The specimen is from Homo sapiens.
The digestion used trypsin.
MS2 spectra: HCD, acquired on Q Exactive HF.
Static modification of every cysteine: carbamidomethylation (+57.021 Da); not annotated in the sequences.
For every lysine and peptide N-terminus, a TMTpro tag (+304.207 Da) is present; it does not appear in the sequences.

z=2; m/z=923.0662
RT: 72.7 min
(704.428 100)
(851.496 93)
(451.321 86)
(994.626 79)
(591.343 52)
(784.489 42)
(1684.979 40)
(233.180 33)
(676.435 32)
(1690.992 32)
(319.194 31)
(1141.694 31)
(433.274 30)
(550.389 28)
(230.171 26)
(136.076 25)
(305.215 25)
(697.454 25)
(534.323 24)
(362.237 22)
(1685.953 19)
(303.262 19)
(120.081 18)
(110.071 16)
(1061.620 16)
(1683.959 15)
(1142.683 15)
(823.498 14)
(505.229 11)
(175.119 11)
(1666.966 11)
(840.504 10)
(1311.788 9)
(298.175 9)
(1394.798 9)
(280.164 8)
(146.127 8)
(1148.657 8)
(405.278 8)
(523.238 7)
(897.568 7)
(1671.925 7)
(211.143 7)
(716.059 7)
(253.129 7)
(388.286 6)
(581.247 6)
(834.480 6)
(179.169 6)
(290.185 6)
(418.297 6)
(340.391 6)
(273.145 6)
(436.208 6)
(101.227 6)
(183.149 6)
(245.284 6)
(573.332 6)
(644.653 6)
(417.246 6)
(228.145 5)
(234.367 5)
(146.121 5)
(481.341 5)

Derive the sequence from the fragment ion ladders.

The precursor at m/z 923.0662, charge 2+, has a neutral mass of 1844.118 Da.

Beginning at water plus a proton (19.018), read the y ions from the C-terminus:
y1 451.321: +432.303 = K(+304.21)
y2 550.389: +99.068 = V
y3 697.454: +147.065 = F
y4 784.489: +87.035 = S
y5 897.568: +113.079 = L/I
y6 994.626: +97.058 = P
y7 1141.694: +147.068 = F
y9 1311.788: +170.094 = a gap consistent with A + V, or G + L/I
Last y ion to MH+: 533.34 = a stretch that the mass alone does not identify

The b ions, taken from the N-terminus, build up from a proton (1.007):
b1 362.237: +361.230 = G with the terminal +304.21
b2 433.274: +71.037 = A
b3 534.323: +101.049 = T
b4 591.343: +57.020 = G
b5 704.428: +113.085 = L/I
b6 851.496: +147.068 = F
b? 1148.657: +297.161 = a stretch that the mass alone does not identify
b? 1394.798: +246.141 = a gap consistent with F + V
From the end of the b ladder to the whole peptide (MH+, less water): 432.32 = K(+304.21)

The peptide that matches is GATGIFPLSFVK, with a calculated mass of 1844.106 Da. The steps do not tell L from I, so the letters chosen there are not shown by the ladders.

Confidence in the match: 99%
Matched peaks: F immonium (120.081), int(PL-CO) (183.149), int(PL) (211.143), int(PLS-H2O) (280.164), int(PLS) (298.175), intact tag (305.215), b1 (362.237), a2 (405.278), b2 (433.274), y1 (451.321), b3 (534.323), y2 (550.389), b4-H2O (573.332), b4 (591.343), a5 (676.435), y3 (697.454), b5 (704.428), y4 (784.489), a6 (823.498), b6 (851.496), y5 (897.568), y6 (994.626), y7 (1141.694), b9 (1148.657), y9 (1311.788), b11 (1394.798)